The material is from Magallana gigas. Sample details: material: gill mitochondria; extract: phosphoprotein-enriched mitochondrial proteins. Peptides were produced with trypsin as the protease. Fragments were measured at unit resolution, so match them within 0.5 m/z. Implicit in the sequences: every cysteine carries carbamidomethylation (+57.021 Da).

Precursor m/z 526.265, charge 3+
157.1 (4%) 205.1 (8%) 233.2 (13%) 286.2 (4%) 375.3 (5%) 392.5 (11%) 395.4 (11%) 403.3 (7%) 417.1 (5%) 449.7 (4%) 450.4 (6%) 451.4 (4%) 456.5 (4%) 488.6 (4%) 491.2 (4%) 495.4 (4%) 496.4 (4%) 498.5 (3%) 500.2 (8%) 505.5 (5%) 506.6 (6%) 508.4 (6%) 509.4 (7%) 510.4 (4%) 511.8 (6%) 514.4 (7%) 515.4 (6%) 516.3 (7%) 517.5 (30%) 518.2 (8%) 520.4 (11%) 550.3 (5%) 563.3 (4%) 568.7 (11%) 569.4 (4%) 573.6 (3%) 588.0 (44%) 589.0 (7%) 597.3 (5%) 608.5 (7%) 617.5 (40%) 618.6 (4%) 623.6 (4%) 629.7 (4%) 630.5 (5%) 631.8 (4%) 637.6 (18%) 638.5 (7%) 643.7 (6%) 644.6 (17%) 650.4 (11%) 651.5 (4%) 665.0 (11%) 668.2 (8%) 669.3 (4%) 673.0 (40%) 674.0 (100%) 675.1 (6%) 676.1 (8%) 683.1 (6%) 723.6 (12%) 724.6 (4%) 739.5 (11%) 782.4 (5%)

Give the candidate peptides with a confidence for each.
MTAVLYDPVHSSTR
Confidence in the match: 0.99

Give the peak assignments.
205.1,a_2
233.2,b_2
392.5,y_7^2+ or y_10^3+
403.3,b_4
449.7,y_8^2+
516.3,b_5
520.4,precursor-H2O^3+
588.0,y_10^2+
637.6,y_11^2+
673.0,y_12^2+
723.6,y_13^2+

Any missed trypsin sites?
Zero.